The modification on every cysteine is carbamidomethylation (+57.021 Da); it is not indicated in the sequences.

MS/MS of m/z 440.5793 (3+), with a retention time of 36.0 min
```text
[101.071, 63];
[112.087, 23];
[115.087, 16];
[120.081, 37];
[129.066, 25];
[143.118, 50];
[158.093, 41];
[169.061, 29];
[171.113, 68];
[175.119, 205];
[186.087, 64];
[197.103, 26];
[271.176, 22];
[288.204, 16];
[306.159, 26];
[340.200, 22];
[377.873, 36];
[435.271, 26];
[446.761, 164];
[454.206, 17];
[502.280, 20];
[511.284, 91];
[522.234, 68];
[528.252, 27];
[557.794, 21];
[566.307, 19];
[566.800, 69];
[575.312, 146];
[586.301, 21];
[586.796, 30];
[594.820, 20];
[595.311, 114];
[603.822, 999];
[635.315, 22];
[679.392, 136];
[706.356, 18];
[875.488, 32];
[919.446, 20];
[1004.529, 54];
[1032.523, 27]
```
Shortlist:
#1 IGQEGRPFFLR - confident, 99%
Modified residues: none
Formula: C61H94N18O15
Calculated monoisotopic mass: 1318.7146 Da
Mass error: +1.1 ppm
Intensity explained: 86%
Bond coverage: 8 of 10
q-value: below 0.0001
From protein: Uncharacterized protein (MXAN_6751, Q1CXK5)
Neutral mass: 1318.716 Da
Residues the ladder does not order: G5-R6, P7-F8
Annotated peaks: Q immonium (101.071), R-NH3 immonium (112.087), F immonium (120.081), a2 (143.118), y1-NH3 (158.093), b2 (171.113), y1 (175.119), internal GQ (186.087), a3 (271.176), y2 (288.204), y5++ (340.200), y3 (435.271), y7++ (446.761), y8-H2O++ (502.280), y8++ (511.284), y9-H2O++ (566.307), y9-NH3++ (566.800), y9++ (575.312), y10-H2O++ (594.820), y10-NH3++ (595.311), y10++ (603.822), y5 (679.392), y7-NH3 (875.488), y8-NH3 (1004.529), b9 (1032.523)

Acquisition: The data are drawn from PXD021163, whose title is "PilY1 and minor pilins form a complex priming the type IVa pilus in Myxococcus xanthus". Sampled organism(s): Myxococcus xanthus DK 1622. Sample conditions: strain: DK1622 derivative. Proteins were proteolysed with trypsin. Instrument for these spectra: Q Exactive.